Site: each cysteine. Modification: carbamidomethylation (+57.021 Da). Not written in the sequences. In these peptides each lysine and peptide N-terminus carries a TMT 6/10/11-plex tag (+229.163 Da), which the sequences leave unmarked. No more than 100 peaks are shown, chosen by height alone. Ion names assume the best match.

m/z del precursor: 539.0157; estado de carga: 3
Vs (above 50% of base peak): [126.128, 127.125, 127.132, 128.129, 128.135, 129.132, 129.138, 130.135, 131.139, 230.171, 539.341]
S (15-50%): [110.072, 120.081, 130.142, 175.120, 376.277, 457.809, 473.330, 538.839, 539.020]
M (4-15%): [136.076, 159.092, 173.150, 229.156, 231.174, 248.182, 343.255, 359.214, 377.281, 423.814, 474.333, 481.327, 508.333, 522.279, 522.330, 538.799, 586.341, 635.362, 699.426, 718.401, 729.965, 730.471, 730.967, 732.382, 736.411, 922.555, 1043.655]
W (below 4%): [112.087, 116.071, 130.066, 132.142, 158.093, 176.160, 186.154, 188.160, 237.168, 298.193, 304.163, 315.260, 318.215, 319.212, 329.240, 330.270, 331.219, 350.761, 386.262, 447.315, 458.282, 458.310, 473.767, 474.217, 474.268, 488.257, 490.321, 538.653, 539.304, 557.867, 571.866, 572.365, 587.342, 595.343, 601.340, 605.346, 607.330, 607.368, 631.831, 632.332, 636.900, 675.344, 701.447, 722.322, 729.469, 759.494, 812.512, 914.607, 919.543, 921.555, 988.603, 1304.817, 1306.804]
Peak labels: 126.128 reporter, 127.125 reporter, 127.132 reporter, 128.129 reporter, 128.135 reporter, 129.132 reporter, 129.138 reporter, 130.135 reporter, 130.142 reporter, 131.139 reporter, 132.142 reporter iso1, 230.171 cleaved tag, 231.174 cleaved tag iso1, 237.168 y2++, 315.260 a1, 343.255 b1, 350.761 b2++, 376.277 y1, 377.281 y1 iso1, 457.809 b4++, 458.310 b4++ iso1, 473.330 y2, 522.330 b5++, 539.020 prec+++, 571.866 b6++, 572.365 int. KVD, 636.900 y7++, 701.447 y4, 914.607 b4, 1043.655 b5
Sequences that fit: {"IKVDEVPK": "99%"}
Modifications: only the fixed ones; Theoretical neutral mass: 1614.0325 Da; Precursor error: -4.5 ppm; Explained intensity: 68%; Bond coverage: 6 of 7; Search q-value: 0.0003; Protein match: Suppressor protein SRP40 (SRP40, P32583); Position in protein: 6-13; Taxon: Saccharomyces cerevisiae; Stretches of unproven order: V3-D4

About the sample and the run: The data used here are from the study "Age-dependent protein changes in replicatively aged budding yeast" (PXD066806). Species of origin: Saccharomyces cerevisiae. The sample: strain: BY4743 (diploid); material: isolated nuclei. The proteins underwent trypsin digestion. Analysis was carried out on Q Exactive.